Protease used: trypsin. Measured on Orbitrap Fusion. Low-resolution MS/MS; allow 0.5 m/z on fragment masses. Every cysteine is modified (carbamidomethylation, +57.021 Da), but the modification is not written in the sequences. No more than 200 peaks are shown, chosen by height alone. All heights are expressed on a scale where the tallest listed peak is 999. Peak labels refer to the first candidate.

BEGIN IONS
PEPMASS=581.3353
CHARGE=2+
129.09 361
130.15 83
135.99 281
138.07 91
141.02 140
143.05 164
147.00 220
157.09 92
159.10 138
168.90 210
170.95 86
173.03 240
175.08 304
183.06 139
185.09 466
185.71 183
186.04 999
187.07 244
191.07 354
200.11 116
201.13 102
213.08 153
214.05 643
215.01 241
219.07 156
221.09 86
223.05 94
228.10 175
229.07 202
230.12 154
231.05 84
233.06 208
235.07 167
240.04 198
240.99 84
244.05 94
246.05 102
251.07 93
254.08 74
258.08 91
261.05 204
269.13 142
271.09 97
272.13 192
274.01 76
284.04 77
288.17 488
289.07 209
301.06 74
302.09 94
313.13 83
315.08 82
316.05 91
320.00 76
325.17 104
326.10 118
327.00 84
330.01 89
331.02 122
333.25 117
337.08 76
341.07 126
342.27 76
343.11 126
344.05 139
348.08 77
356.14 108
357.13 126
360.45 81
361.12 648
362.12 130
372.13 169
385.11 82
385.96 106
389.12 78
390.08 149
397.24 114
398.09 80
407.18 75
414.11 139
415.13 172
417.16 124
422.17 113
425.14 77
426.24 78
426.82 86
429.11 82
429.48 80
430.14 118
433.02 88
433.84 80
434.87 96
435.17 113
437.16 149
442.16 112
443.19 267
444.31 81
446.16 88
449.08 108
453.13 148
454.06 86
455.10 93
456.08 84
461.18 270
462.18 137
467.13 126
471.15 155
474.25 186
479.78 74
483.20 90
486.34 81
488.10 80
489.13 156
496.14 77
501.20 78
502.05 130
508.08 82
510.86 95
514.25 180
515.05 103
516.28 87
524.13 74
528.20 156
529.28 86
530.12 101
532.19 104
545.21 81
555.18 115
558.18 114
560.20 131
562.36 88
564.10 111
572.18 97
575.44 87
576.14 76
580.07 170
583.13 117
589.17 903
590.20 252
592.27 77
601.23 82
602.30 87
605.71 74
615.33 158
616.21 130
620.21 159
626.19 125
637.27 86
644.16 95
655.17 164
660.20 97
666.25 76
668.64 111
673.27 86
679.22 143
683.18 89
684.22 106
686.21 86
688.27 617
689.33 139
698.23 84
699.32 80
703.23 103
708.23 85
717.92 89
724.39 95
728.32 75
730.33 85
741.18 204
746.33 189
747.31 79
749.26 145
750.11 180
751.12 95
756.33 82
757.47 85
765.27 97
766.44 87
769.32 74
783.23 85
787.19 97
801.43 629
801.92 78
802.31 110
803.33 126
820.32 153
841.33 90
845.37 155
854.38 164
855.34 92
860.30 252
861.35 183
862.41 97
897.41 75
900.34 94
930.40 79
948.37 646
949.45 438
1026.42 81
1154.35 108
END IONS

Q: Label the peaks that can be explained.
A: y1+ +K (147.00) | y2+ +V (246.05) | y4+ +GS (390.08) | y5+ +A (461.18) | y6+ +A (532.19) | y7+ +G (589.17) | y8+ +V (688.27) | y9+ +L (801.43) | y10+ +F (948.37) | y11++ +V (524.13) | b2+ +NV (214.05) | b3+ +F (361.12) | b4+ +L (474.25) | y1-H2O+ (129.09) | y2-H2O+ (228.10) | y10-H2O+ (930.40) | b3-H2O+ (343.11) | b3-NH3+ (344.05) | a2+ (186.04) | a4+ (446.16) | a5+ (545.21) | b3+ 13C (362.12) | y7+ 13C (590.20) | y8+ 13C (689.33) | y10+ 13C (949.45)

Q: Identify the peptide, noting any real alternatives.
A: NVFLVGAAGSVK (0.99)

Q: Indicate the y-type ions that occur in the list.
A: y1, y2, y4, y5, y6, y7, y8, y9, y10 and y11.

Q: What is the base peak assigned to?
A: It is a2+ at m/z 186.04: the first 2 residues (NV), charge 1+, minus CO.